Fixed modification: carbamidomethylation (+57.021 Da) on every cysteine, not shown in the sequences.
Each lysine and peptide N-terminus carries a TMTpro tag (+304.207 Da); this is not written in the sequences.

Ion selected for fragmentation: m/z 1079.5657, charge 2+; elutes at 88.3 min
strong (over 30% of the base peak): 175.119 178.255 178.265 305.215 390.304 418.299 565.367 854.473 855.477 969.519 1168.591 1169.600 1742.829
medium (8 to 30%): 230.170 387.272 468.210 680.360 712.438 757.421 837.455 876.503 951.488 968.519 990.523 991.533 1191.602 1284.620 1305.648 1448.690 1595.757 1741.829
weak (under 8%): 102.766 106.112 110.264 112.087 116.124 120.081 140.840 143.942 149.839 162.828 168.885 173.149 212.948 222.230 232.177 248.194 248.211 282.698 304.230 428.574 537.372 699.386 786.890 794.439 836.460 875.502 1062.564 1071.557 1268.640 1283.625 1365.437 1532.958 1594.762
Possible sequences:
  IFFYDAENPPGSEVLR: high
Molecular formula: C94[13C]7H149N21[15N]2O29
Calculated mass: 2157.1067 Da
Mass error: +4.7 ppm
Intensity explained: 56%
Backbone bonds with an ion: 10 of 15
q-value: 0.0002
From protein: Serum paraoxonase/arylesterase 1 (Pon1, P52430)
Protein positions: 291-306
Measured neutral mass: 2157.117 Da
Explained peaks: y1+ 175.119, y3+ 387.272, y7+ 757.421, y8+ 854.473, y9+ 968.519, y11+ 1168.591, y12+ 1283.625, b1+ 418.299, b2+ 565.367, b3+ 712.438, b4+ 875.502, b5+ 990.523, y8-H2O+ 836.460, y8-NH3+ 837.455, y9-NH3+ 951.488, a1+ 390.304, a2+ 537.372, int(PPGSE) 468.210, R-NH3 immonium 112.087, F immonium 120.081, cleaved tag 305.215, y8+ 13C 855.477, b5+ 13C 991.533

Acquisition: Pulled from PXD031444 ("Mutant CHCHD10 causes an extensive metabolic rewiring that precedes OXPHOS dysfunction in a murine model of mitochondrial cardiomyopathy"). Biological source: Mus musculus. Sample conditions: material: heart. The proteins had been digested by trypsin. Instrument used: Orbitrap Fusion Lumos. Fragmentation used: HCD.